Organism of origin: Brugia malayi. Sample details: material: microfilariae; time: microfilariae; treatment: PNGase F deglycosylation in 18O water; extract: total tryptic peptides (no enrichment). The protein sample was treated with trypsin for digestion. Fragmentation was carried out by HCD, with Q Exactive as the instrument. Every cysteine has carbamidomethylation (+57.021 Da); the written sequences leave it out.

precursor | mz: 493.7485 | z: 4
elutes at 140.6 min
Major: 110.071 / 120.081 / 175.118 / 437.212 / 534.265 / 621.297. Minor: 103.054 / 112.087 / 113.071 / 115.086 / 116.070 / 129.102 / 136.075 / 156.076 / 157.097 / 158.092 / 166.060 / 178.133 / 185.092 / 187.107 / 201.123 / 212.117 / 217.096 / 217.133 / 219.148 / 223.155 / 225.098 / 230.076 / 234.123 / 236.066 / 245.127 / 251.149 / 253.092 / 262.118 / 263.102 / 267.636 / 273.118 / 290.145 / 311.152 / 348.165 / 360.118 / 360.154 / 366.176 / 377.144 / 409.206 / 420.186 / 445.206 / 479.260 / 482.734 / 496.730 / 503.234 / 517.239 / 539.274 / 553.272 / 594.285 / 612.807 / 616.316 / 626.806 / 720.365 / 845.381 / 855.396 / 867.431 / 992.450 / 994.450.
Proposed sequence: FNDIHLDHIFVSPFDR
Chance of being right: 0.99
Molecular formula: C92H130N24O25
Calculated mass: 1970.9639 Da
Precursor error: +0.5 ppm
Matched intensity: 83%
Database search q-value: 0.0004
Protein's organism: Brugia malayi
Residues the ladder does not order: F1-N2, I4-D7
Ions assigned:
110.071 H immonium
112.087 R-17 immonium
120.081 F immonium
157.097 internal-SP-28
158.092 y1-17
175.118 y1
185.092 internal-SP
187.107 internal-VS
217.133 internal-PF-28
223.155 internal-IH-28
225.098 internal-DH-28
230.076 internal-ND
234.123 a2
245.127 internal-PF
251.149 internal-IH
253.092 internal-DH
262.118 b2
263.102 internal-FD
267.636 y4(2+)
273.118 y2-17
290.145 y2
311.152 y5(2+)
360.118 b3-17
360.154 internal-PFD
366.176 internal-DIH
377.144 b3
420.186 y3-17
437.212 y3
479.260 internal-DIHL
496.730 b8(2+)
503.234 internal-HLDH
517.239 y4-17
534.265 y4
553.272 b9(2+)
621.297 y5
626.806 b10(2+)
720.365 y6
855.396 b7
867.431 y7
992.450 b8